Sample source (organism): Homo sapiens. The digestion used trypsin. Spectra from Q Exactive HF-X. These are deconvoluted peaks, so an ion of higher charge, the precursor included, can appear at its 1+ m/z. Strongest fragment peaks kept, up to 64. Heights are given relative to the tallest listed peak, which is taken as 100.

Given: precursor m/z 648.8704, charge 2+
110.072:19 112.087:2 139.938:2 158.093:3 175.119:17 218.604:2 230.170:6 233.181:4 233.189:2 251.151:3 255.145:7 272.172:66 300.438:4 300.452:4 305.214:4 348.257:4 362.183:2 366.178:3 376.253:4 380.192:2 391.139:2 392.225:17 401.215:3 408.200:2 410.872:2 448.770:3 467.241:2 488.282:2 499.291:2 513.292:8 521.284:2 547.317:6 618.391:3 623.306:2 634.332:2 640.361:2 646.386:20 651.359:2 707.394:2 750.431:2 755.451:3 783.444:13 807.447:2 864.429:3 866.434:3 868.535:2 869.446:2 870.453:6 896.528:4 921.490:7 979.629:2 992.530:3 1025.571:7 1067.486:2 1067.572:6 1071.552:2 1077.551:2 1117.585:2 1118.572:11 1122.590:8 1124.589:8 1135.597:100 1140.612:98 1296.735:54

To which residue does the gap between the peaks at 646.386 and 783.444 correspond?
Observed 137.058, residue mass 137.059, matched to histidine (H).

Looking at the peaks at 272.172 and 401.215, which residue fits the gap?
Difference 129.043, in line with glutamate (E) (residue mass 129.043).

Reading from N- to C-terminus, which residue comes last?
Arginine, R.

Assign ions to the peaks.
110.072 is imm(H); 112.087 is imm(R-17); 158.093 is y1-17; 175.119 is y1; 255.145 is y2-17; 272.172 is y2; 305.214 is intact tag; 348.257 is a1; 362.183 is int HIE-18; 376.253 is b1; 380.192 is int HIE; 392.225 is b6^2; 401.215 is y3; 448.770 is b7^2; 513.292 is b8^2; 547.317 is b4; 618.391 is a5; 634.332 is y5-17; 640.361 is precursor-17^2; 646.386 is b5; 651.359 is y5; 750.431 is y6; 755.451 is a6; 783.444 is b6; 807.447 is y7; 868.535 is a7; 896.528 is b7; 921.490 is y9; 1025.571 is b8; 1296.735 is precursor

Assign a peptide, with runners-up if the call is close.
  [TMTpro]-AGGGVHIEPR, probability 0.99

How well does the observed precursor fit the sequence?
Theoretical m/z = 648.8708, thus error = -0.6 ppm.